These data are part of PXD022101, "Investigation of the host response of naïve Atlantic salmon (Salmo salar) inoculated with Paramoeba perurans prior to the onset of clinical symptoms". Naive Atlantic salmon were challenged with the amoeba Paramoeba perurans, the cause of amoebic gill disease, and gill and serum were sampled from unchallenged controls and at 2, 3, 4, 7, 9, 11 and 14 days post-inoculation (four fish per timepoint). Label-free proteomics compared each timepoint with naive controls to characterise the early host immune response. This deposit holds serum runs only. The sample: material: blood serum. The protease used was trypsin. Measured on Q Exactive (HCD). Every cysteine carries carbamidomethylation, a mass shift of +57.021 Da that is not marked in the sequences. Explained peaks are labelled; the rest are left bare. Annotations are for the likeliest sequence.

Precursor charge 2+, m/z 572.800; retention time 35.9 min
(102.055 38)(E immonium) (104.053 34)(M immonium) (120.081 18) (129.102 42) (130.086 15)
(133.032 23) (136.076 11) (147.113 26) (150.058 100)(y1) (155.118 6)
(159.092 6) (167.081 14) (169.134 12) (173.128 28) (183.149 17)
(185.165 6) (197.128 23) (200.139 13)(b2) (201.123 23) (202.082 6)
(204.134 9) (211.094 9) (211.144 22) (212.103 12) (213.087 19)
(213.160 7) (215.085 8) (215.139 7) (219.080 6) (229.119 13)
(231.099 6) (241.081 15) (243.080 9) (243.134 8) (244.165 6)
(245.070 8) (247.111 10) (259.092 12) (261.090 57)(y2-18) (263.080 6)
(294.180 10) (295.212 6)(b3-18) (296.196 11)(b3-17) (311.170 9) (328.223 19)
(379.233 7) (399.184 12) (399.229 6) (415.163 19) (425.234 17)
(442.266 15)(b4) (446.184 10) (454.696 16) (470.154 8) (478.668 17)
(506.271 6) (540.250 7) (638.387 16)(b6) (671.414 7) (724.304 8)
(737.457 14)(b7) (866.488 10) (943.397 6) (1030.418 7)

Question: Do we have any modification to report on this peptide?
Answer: No, none.

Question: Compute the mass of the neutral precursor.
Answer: By the relation M = (m/z − 1.00728) × 2, M is 1143.585 Da.

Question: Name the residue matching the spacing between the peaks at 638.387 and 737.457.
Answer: The gap comes to 99.070. The residue that fits is valine (V), residue mass 99.068.

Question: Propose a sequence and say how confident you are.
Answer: AKIEPVVEEM
Assignment confidence: near certain, 99%

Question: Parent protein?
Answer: Apolipoprotein A-I isoform X1 (LOC100136573, A0A1S3NQ06), residues 159 to 168; number of other genes with the same peptide: 1.

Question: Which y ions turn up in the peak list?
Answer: y1.

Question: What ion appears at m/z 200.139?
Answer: Ion b2 is the peak at m/z 200.139: the first 2 residues (AK), charge 1+.

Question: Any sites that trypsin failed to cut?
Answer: 1 in total, after K2.